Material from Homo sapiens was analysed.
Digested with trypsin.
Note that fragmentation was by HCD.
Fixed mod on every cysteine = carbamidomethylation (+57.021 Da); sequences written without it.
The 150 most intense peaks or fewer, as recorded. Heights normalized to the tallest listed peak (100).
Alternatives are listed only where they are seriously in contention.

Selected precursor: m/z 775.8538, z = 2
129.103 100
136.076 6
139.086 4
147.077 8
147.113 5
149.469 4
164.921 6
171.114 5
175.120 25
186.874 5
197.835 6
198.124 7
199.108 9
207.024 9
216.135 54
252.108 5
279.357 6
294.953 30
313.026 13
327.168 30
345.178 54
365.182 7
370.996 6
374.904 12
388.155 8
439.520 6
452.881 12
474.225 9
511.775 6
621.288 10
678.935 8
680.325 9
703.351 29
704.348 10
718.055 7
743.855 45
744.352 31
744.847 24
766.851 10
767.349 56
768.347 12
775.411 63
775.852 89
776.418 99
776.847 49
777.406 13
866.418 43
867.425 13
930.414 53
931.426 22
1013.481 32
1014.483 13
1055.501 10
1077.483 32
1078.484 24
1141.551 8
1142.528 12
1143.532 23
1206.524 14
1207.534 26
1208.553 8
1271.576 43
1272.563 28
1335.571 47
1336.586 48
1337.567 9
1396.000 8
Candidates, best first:
- SKEEFYSM(+15.99)ATWR (prob. 0.99)
Formula: C69H99N17O22S | Share of listed intensity explained: 55% | Bond coverage: 7 of 11 | Organism: Homo sapiens | Residues the ladder does not order: S1-K2, M8-W11
Fragment ions: 136.076 imm. Y, 175.120 y1, 198.124 b2-H2O, 199.108 b2-NH3, 216.135 b2, 327.168 b3-H2O, 345.178 b3, 474.225 b4, 621.288 b5, 680.325 y5, 703.351 y6-CH4SO, 704.348 y6-CH4SO isotope, 743.855 parent-CH4SO^2, 744.352 parent-CH4SO^2 isotope, 744.847 parent-CH4SO^2 2nd isotope, 766.851 parent-H2O^2, 767.349 y6, 768.347 y6 isotope, 775.852 parent^2, 866.418 y7-CH4SO, 867.425 y7-CH4SO isotope, 930.414 y7, 1013.481 y8-CH4SO, 1014.483 y8-CH4SO isotope, 1077.483 y8, 1078.484 y8 isotope, 1142.528 y9-CH4SO, 1206.524 y9, 1271.576 y10-CH4SO, 1335.571 y10